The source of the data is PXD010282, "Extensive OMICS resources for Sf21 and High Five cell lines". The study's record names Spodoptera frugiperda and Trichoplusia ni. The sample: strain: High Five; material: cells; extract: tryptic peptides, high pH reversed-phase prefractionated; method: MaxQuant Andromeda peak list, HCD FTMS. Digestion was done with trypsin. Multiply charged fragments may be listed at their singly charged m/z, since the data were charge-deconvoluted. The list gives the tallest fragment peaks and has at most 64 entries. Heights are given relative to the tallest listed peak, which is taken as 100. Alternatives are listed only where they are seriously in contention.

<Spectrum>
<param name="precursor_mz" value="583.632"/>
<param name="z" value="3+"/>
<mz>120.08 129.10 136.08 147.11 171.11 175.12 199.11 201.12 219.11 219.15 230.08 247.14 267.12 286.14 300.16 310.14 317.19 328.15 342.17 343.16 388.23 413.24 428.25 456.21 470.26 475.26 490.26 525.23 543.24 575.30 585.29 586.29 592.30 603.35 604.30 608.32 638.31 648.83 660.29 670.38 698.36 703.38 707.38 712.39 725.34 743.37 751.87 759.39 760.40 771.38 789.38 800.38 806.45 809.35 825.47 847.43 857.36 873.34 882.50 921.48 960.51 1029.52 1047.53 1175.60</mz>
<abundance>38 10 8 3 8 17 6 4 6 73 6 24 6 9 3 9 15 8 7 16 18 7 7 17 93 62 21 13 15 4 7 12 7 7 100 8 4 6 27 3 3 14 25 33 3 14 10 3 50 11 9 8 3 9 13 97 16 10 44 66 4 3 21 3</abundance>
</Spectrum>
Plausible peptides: {"VFPTEQSLSGVESAAAR": "high"}
Mods: none | Matched intensity: 56% | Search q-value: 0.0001 | Observed mass: 1747.874 Da | Order taken from the database: V1-F2, P3-E5
Peaks accounted for:
y6 604.30
y9 847.43
a2 219.15
y5 475.26
y8 760.40
imm(F) 120.08
b2 247.14
y11 1047.53
y4 388.23
int. PTEQ 456.21
y1 175.12
y3 317.19
int. PTEQS 543.24
y8-NH3 743.37
y7 703.38
y6-H2O 586.29
b7-H2O 771.38
y15²⁺ 751.87
int. PTE-H2O 310.14
b7 789.38
int. GVE 286.14
int. PT-CO 171.11
int. PTE 328.15
int. PT 199.11
int. SL 201.12
y10 960.51
y12 1175.60
y11-H2O 1029.52